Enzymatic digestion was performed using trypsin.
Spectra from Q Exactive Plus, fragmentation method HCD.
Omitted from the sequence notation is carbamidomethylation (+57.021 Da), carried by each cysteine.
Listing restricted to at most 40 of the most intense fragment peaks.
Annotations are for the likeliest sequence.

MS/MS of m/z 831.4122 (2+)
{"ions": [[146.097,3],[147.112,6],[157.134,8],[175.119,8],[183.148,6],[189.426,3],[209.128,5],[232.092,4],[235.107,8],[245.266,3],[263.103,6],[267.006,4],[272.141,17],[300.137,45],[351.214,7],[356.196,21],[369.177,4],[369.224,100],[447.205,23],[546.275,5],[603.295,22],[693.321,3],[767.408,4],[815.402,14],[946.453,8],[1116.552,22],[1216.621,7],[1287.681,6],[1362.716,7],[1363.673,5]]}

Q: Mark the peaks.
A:
175.119 y1
272.141 a2
300.137 b2
351.214 y3-H2O
369.224 y3
447.205 b3
546.275 b4
603.295 b5
815.402 y7
946.453 y8
1116.552 y10

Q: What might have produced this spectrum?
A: (+26)-LCFVGLMSMIDPPR (prob. 90%)

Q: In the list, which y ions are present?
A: y1, y3, y7, y8 and y10.

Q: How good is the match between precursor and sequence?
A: Theory gives m/z 831.4142; the error is then -2.5 ppm.